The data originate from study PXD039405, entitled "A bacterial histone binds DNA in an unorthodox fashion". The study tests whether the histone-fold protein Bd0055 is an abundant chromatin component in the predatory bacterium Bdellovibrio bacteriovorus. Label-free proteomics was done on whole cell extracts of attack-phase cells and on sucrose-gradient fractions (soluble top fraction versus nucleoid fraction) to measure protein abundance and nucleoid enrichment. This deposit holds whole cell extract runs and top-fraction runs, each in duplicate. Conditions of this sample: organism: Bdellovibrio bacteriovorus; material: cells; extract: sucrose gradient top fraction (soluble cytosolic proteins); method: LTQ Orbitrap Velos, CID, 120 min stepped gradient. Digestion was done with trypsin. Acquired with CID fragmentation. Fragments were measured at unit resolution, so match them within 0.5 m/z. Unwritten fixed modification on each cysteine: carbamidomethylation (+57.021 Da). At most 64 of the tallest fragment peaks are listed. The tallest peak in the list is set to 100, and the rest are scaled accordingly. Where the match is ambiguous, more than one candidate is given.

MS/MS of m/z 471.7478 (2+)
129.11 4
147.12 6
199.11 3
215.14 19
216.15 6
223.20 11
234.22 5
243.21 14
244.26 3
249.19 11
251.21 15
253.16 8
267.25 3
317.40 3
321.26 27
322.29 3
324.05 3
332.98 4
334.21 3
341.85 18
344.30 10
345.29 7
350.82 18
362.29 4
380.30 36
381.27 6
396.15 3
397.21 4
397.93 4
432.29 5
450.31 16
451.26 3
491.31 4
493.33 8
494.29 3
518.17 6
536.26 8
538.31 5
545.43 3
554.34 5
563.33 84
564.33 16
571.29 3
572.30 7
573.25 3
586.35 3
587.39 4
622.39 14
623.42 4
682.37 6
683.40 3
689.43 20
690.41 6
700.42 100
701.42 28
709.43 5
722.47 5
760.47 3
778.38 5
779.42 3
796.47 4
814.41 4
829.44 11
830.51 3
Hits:
- LEHIESSK 99%
Mods: none
Elemental formula: C40H67N11O15
Monoisotopic mass: 941.4818 Da
Matched intensity: 71%
Bonds covered: 7 of 7
Protein match: LysR family transcriptional regulator (B9G79_16200, A0A1Z3NBZ8)
Taxon: Bdellovibrio bacteriovorus
Observed mass: 941.481 Da
Order not fixed by the main ion series: none
Ion assignments: 147.12 y1+ | 215.14 a2+ | 234.22 y2+ | 243.21 b2+ | 321.26 y3+ | 341.85 y6-H2O++ | 350.82 y6++ | 362.29 b3-H2O+ | 380.30 b3+ | 381.27 b3+ 13C | 432.29 y4-H2O+ | 450.31 y4+ | 451.26 y4+ 13C | 493.33 b4+ | 494.29 b4+ 13C | 545.43 y5-H2O+ | 563.33 y5+ | 564.33 y5+ 13C | 622.39 b5+ | 623.42 b5+ 13C | 682.37 y6-H2O+ | 700.42 y6+ | 701.42 y6+ 13C | 709.43 b6+ | 778.38 b7-H2O+ | 779.42 b7-H2O+ 13C | 796.47 b7+ | 829.44 y7+ | 830.51 y7+ 13C